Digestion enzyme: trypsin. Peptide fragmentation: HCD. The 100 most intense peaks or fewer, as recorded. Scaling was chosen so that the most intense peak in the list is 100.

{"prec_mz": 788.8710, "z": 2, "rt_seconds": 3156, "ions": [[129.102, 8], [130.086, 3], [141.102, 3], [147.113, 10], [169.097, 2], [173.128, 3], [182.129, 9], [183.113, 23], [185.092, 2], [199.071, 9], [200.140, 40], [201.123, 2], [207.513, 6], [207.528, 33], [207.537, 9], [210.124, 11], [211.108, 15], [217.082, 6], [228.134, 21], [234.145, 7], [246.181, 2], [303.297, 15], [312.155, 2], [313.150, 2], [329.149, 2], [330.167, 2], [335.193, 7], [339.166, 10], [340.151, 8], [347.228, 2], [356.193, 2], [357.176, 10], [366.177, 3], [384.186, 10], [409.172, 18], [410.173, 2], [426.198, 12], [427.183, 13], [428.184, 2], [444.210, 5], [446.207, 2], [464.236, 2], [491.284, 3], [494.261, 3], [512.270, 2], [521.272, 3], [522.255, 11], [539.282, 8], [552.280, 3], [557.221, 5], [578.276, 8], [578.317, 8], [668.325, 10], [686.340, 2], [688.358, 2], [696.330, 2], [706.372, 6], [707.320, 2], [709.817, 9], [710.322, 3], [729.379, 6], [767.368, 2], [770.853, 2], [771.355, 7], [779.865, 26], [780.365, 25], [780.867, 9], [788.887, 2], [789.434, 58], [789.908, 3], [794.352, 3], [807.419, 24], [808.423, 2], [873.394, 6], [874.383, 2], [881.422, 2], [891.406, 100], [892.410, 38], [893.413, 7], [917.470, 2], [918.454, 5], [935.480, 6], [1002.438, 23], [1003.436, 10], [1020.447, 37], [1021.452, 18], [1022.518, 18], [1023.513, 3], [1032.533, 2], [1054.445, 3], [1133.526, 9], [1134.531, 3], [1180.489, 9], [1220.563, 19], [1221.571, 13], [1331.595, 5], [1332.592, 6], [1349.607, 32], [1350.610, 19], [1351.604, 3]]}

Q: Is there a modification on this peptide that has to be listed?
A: No, there is none to report.

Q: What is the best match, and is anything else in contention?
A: QVESIEPSENETSK (0.99)

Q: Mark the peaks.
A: 891.406 is y8, 200.140 is a2, 892.410 is y8+i, 1020.447 is y9, 1349.607 is y12, 779.865 is precursor-H2O(2+), 780.365 is precursor-H2O(2+)+i, 183.113 is internal SI-H2O, 1002.438 is y9-H2O, 228.134 is b2, 1350.610 is y12+i, 1220.563 is y11, 1021.452 is y9+i, 211.108 is b2-NH3, 1221.571 is y11+i, 427.183 is b4-NH3, 426.198 is b4-H2O, 210.124 is b2-H2O, 1003.436 is y9-H2O+i, 339.166 is b3-H2O, 668.325 is b6-H2O, 147.113 is y1, 357.176 is b3, 780.867 is precursor-H2O(2+)+2i, 1133.526 is y10, 199.071 is internal ES-H2O, 539.282 is b5-H2O, 578.276 is y5, 340.151 is b3-NH3, 129.102 is y1-H2O, 893.413 is y8+2i, 335.193 is y3, 234.145 is y2, 873.394 is y8-H2O, 1332.592 is y12-NH3, 217.082 is internal ES, 557.221 is internal PSENE, 444.210 is b4, 1331.595 is y12-H2O, 1134.531 is y10+i, 173.128 is internal SI-CO, 794.352 is y7, 1351.604 is y12+2i, 130.086 is y1-NH3, 312.155 is internal ESI-H2O, 201.123 is internal SI, 185.092 is internal PS, 330.167 is internal ESI, 464.236 is y4, 446.207 is y8(2+), 707.320 is y6, 428.184 is b4-NH3+i, 874.383 is y8-NH3, 686.340 is b6